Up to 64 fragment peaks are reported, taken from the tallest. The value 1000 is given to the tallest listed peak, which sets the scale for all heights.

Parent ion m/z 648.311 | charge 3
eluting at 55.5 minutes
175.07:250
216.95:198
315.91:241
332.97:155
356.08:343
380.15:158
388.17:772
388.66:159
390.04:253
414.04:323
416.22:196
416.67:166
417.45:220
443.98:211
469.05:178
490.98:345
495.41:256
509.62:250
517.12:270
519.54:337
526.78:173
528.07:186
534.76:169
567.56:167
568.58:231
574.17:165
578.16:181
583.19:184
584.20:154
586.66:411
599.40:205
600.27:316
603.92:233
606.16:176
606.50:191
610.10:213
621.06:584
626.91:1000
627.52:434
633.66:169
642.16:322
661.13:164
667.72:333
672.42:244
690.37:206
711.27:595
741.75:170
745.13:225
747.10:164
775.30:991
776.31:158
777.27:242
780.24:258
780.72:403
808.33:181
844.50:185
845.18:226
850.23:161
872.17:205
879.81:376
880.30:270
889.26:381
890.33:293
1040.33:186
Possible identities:
1. EGMKYVAAGM(ox)NPM(ox)DLKR (confidence 80%)
2. EGM(ox)KYVAAGMNPM(ox)DLKR (confidence 20%)
Interpreted peaks (best match): 175.07 y1, 388.17 y6 2+, 416.22 y3, 528.07 b10 2+, 583.19 y10 2+, 586.66 y15 3+, 633.66 b12 2+, 642.16 precursor-H2O 3+, 667.72 y12 2+, 775.30 y6, 776.31 y6 isotope, 850.23 b8, 889.26 y7

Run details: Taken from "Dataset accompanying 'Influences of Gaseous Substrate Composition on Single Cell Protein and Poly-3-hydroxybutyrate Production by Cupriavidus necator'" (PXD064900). Species: Cupriavidus necator H16. Recorded for this sample: strain: H16 (ATCC 17699); material: cell pellet; medium: defined minimal medium DSM 55 modified. The digestion used trypsin. Acquisition was done on Orbitrap Fusion Lumos. Expect fragment mass errors of up to 0.5 m/z.